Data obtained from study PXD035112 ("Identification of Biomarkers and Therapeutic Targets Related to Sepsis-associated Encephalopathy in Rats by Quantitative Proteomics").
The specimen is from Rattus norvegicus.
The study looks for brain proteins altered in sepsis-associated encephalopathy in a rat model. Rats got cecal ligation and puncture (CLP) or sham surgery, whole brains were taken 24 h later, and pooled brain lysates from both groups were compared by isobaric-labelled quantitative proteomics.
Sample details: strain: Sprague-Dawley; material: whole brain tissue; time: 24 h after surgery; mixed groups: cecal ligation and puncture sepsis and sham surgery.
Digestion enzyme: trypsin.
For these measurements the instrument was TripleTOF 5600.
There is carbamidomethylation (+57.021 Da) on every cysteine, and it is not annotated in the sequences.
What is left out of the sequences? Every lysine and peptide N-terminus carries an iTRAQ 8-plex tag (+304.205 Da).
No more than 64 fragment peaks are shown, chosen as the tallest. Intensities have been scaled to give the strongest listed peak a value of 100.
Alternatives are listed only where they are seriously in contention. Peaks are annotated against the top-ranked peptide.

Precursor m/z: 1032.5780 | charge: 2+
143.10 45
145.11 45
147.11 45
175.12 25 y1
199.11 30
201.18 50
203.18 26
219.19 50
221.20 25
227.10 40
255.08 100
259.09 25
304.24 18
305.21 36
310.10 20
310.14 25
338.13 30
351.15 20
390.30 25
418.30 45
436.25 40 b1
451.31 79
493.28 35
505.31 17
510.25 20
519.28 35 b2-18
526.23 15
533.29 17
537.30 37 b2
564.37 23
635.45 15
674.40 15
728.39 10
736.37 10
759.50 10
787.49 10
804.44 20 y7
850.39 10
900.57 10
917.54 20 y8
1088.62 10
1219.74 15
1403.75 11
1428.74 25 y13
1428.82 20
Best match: MTVPGLEDLPQHGLPR
Match confidence: probable
Runners-up: none found
Modifications: only the fixed ones | Elemental formula: C84[13C]7H150N25[15N]O26S | Calculated monoisotopic mass: 2063.1140 Da | Error: +13.3 ppm | Bond coverage: 6 of 15 | From protein: Fatty acid synthase (Fasn, P12785) | Location: 1160-1175 | Taxon: Rattus norvegicus | Observed mass: 2063.141 Da | Order taken from the database: P4-D8, P10-P15